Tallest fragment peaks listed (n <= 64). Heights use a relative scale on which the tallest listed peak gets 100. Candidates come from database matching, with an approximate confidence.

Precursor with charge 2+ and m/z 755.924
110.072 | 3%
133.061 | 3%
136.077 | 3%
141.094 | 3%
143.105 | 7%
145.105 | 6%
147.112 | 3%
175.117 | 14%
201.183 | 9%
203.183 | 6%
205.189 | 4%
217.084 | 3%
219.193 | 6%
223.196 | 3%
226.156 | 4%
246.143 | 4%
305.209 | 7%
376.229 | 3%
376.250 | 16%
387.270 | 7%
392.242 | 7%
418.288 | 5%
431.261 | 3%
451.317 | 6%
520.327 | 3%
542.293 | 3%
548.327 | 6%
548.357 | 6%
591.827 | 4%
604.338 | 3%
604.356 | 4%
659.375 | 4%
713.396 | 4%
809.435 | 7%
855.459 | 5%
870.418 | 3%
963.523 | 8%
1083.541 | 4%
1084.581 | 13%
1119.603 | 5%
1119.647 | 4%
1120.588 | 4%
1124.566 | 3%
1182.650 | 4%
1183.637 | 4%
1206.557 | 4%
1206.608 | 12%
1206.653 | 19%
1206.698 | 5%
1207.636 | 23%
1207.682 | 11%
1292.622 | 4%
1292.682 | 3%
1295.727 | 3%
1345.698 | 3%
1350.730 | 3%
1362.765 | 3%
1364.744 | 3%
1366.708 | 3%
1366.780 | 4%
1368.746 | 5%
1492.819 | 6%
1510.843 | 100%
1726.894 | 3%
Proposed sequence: [iTRAQ8plex]-SGVFNVSELVR, 90%
Modifications: an iTRAQ 8-plex tag on the N-terminus | Molecular formula: C60[13C]7H111N18[15N]O20 | Calculated monoisotopic mass: 1509.8458 Da | Explained intensity: 37% | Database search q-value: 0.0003 | From protein: Nuclear factor 1 (NFIB, A0ABI7X9K3) | Position in protein: 211-221 | Species: Felis catus | Stretches of unproven order: G2-V3, F4-N5, V6-E8, L9-V10
Peak annotations:
175.117 → y1
387.270 → y3
963.523 → y8
1119.603 → y10
392.242 → b1
548.327 → b3
809.435 → b5
1124.566 → b8
431.261 → b2-H2O
520.327 → a3
1510.843 → precursor
305.209 → whole tag

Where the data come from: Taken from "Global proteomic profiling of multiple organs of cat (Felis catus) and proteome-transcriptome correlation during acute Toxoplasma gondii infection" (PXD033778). organism=Felis catus. The protein sample was treated with trypsin for digestion. The mass spectrometer used for acquisition was TripleTOF 5600.